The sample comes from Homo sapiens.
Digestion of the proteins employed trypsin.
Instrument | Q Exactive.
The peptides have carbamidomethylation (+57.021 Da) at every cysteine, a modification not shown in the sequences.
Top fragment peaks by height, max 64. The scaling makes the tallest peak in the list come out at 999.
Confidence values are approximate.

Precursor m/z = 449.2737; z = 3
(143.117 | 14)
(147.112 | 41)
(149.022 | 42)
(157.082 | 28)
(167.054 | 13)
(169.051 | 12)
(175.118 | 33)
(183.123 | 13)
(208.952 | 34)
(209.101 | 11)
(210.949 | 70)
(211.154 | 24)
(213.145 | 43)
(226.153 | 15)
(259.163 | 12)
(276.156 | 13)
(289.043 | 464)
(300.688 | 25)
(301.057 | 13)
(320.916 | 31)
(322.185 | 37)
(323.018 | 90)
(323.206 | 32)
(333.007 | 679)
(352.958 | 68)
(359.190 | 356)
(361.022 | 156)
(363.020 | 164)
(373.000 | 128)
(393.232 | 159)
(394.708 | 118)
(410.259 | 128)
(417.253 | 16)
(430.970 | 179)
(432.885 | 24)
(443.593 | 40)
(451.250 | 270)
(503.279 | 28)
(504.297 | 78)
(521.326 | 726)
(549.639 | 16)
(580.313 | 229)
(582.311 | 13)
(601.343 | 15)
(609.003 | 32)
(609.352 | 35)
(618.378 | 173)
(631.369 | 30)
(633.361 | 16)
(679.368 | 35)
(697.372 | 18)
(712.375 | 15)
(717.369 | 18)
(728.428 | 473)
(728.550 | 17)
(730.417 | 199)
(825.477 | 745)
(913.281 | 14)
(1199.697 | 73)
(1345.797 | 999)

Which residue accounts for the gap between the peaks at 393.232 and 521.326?
For a gap of 128.094, the match is lysine (K), with residue mass 128.095.

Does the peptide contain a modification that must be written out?
None to report.

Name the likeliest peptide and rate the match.
RVHKPPKVQEK
Chance of being right: 99%

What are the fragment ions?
{"147.112": "y1", "276.156": "y2", "300.688": "b5-H2O 2+", "323.206": "int(KPP)", "393.232": "b3", "443.593": "precursor-NH3 3+", "503.279": "y4", "504.297": "b4-NH3", "521.326": "b4", "618.378": "b5", "631.369": "y5", "679.368": "int(PPKVQE)", "728.428": "y6", "825.477": "y7", "1199.697": "b10", "1345.797": "precursor"}

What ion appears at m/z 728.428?
The ion y6 accounts for m/z 728.428: the last 6 residues (PKVQEK), charge 1+.

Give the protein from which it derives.
Alpha-actinin-4 (ACTN4, O43707), residues 340 to 350.

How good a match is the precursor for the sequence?
Calculation gives m/z 449.2736, hence an error of +0.2 ppm.